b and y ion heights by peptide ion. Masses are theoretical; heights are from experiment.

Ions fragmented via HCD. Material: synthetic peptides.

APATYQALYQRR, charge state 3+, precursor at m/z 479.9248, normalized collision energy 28
169.10; 12% [b2]
175.12; 3% [y1]
240.13; 2% [b3]
403.74; 1% [y6 2+]
467.76; 3% [y7 2+]
549.30; 15% [y8 2+]
599.82; 45% [y9 2+]
632.33; 3% [b11 2+]
635.34; 100% [y10 2+]
683.86; 27% [y11 2+]

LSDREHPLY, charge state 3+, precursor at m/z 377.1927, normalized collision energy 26
182.08; 35% [y1]
201.12; 2% [b2]
295.17; 6% [y2]
369.68; 30% [b6 2+]
392.22; 27% [y3]
407.71; 3% [y6 2+]
418.21; 66% [b7 2+]
465.23; 7% [y7 2+]
474.75; 10% [b8 2+]
508.74; 100% [y8 2+]
601.29; 2% [b5]
738.35; 23% [b6]
835.41; 1% [b7]

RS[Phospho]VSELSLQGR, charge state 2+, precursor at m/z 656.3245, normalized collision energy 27
175.12; 35% [y1]
232.14; 31% [y2]
324.11; 47% [b2]
360.20; 19% [y3]
560.32; 54% [y5]
639.25; 19% [b5]
673.40; 79% [y6]
752.33; 24% [b6]
802.44; 27% [y7]
889.47; 71% [y8]
988.54; 100% [y9]
1137.53; 27% [b10]
1155.54; 22% [y10]

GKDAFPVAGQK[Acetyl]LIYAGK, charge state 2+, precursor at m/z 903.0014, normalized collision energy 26
147.11; 1% [y1]
186.12; 6% [b2]
204.13; 6% [y2]
275.17; 8% [y3]
301.15; 6% [b3]
372.19; 10% [b4]
438.23; 15% [y4]
519.26; 39% [b5]
551.32; 4% [y5]
616.31; 2% [b6]
643.88; 9% [y12 2+]
664.40; 3% [y6]
715.38; 7% [b7]
717.41; 6% [y13 2+]
786.41; 8% [b8]
834.51; 2% [y7]
1019.59; 14% [y9]
1090.63; 14% [y10]
1254.68; 2% [b12]
1286.75; 100% [y12]
1367.77; 7% [b13]
1433.82; 9% [y13]
1504.85; 2% [y14]
1530.83; 3% [b14]
1601.87; 1% [b15]
1619.88; 3% [y15]

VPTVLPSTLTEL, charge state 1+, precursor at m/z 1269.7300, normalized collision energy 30
197.13; 7% [b2]
261.14; 2% [y2]
298.18; 58% [b3]
362.19; 5% [y3]
397.24; 53% [b4]
475.28; 2% [y4]
510.33; 56% [b5]
576.32; 4% [y5]
607.38; 6% [b6]
694.41; 7% [b7]
760.41; 100% [y7]
795.46; 8% [b8]
873.49; 21% [y8]
908.55; 10% [b9]
1009.59; 4% [b10]
1138.64; 6% [b11]
1170.66; 4% [y11]

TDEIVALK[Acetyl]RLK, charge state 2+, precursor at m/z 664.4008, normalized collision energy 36
147.11; 5% [y1]
217.08; 58% [b2]
260.20; 1% [y2]
346.12; 92% [b3]
350.25; 1% [y5 2+]
385.77; 4% [y6 2+]
416.30; 8% [y3]
435.30; 7% [y7 2+]
459.21; 19% [b4]
491.84; 5% [y8 2+]
556.36; 5% [y9 2+]
558.28; 4% [b5]
586.40; 17% [y4]
613.88; 3% [y10 2+]
629.31; 1% [b6]
699.49; 32% [y5]
770.52; 94% [y6]
869.59; 100% [y7]
982.68; 24% [y8]
1068.60; 3% [b9]
1111.72; 12% [y9]
1226.75; 3% [y10]

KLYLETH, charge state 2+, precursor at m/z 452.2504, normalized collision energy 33
156.08; 100% [y1]
242.19; 8% [b2]
257.12; 72% [y2]
386.17; 27% [y3]
405.25; 4% [b3]
499.25; 25% [y4]
647.38; 3% [b5]
662.31; 51% [y5]
748.42; 3% [b6]
775.40; 25% [y6]

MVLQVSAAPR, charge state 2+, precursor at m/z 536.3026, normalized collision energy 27
175.12; 5% [y1]
231.12; 69% [b2]
251.14; 1% [y5 2+]
272.17; 11% [y2]
343.21; 11% [y3]
344.20; 18% [b3]
364.71; 6% [y7 2+]
414.25; 16% [y4]
421.25; 23% [y8 2+]
470.78; 2% [y9 2+]
472.26; 17% [b4]
501.28; 92% [y5]
571.33; 10% [b5]
600.35; 100% [y6]
658.36; 1% [b6]
728.40; 69% [y7]
729.40; 19% [b7]
841.49; 82% [y8]
940.56; 7% [y9]

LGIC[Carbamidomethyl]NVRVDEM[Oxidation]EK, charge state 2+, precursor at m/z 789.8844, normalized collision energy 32
147.11; 38% [y1]
171.11; 12% [b2]
276.16; 44% [y2]
284.20; 12% [b3]
423.19; 31% [y3]
444.23; 12% [b4]
552.23; 19% [y4]
578.79; 12% [b10 2+]
648.29; 31% [y10 2+]
657.34; 6% [b6]
704.83; 12% [y11 2+]
733.34; 38% [y12 2+]
813.44; 12% [b7]
922.43; 12% [y7]
1027.54; 100% [b9]
1135.54; 12% [y9]
1156.58; 44% [b10]
1295.57; 12% [y10]
1303.61; 12% [b11]

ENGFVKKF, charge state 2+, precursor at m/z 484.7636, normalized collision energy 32
166.09; 100% [y1]
244.09; 10% [b2]
294.18; 56% [y2]
301.11; 11% [b3]
363.22; 9% [y6 2+]
402.22; 11% [b7 2+]
420.24; 20% [y7 2+]
422.28; 41% [y3]
521.34; 20% [y4]
668.41; 8% [y5]
725.43; 29% [y6]
803.44; 21% [b7]
839.48; 8% [y7]

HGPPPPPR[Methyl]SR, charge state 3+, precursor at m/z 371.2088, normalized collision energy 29
195.09; 78% [b2]
243.63; 2% [b5 2+]
292.14; 7% [b3]
313.69; 16% [y5 2+]
362.22; 63% [y6 2+]
389.19; 12% [b4]
410.74; 99% [y7 2+]
459.27; 51% [y8 2+]
487.78; 100% [y9 2+]
529.32; 6% [y4]
626.37; 18% [y5]
723.43; 49% [y6]
820.48; 25% [y7]

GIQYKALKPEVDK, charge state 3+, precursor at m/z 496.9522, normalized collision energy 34
147.11; 40% [y1]
171.11; 42% [b2]
262.14; 41% [y2]
294.16; 72% [y5 2+]
299.17; 31% [b3]
358.20; 9% [y6 2+]
361.21; 30% [y3]
450.26; 7% [y8 2+]
462.23; 4% [b4]
490.25; 11% [y4]
514.31; 19% [y9 2+]
587.30; 100% [y5]
590.33; 2% [b5]
595.84; 24% [y10 2+]
659.87; 21% [y11 2+]
661.37; 8% [b6]
671.87; 2% [b12 2+]
715.40; 19% [y6]
716.41; 6% [y12 2+]
774.45; 6% [b7]
828.48; 10% [y7]
899.52; 22% [y8]
1027.61; 8% [y9]

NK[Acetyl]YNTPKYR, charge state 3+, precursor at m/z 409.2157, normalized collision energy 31
143.08; 3% [b2 2+]
175.12; 19% [y1]
282.17; 24% [y4 2+]
285.16; 19% [b2]
332.69; 11% [y5 2+]
338.18; 28% [y2]
389.71; 24% [y6 2+]
466.28; 15% [y3]
471.25; 44% [y7 2+]
556.30; 13% [y8 2+]
563.33; 100% [y4]
664.38; 32% [y5]
778.42; 32% [y6]
941.48; 5% [y7]